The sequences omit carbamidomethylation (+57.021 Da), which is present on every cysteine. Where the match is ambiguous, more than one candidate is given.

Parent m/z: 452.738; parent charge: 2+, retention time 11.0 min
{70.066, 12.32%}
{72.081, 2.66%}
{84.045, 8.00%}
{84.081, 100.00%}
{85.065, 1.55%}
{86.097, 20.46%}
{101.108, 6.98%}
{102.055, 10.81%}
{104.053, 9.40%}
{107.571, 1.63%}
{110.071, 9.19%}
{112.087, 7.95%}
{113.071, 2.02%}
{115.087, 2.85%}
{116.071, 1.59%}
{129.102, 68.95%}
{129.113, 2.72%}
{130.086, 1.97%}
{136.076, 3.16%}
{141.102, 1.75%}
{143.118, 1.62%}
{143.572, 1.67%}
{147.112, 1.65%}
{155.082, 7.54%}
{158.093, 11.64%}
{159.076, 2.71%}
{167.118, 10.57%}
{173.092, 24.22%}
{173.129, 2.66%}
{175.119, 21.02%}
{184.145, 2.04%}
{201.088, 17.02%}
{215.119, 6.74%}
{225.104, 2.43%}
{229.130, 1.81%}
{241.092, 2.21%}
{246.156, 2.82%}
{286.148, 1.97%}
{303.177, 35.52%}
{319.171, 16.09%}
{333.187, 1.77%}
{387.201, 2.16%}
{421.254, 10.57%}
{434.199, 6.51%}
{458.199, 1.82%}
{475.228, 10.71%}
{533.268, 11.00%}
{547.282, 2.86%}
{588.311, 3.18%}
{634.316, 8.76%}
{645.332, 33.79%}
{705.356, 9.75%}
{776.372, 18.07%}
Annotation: imm(K-NH3) 84.081; imm(L/I) 86.097; a1 101.108; imm(M) 104.053; imm(R-NH3) 112.087; imm(R) 129.113; y1-NH3 158.093; y1 175.119; y2-NH3 229.130; y2 246.156; y3-NH3 286.148; y3 303.177; y5-NH3 458.199; y5 475.228; y6 588.311; y7 645.332; y8 776.372
Candidate: KMGIGDGAR, probability 99%
Calculated mass: 903.4596 Da
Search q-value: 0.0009
Protein match: Sulfurtransferase (SAMN04488557_2105, A0A1I7NGG5)
Position in protein: 101-109
Measured neutral mass: 903.461 Da

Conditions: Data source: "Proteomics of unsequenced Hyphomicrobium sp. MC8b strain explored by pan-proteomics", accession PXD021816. The sample comes from Hyphomicrobium sp. MC8b. Experimental condition: strain: MC8b; material: cells; medium: mineral minimal medium; time: exponential phase; genome: PRJEB40967. The proteins were cleaved with trypsin. MS/MS acquired on Q Exactive HF.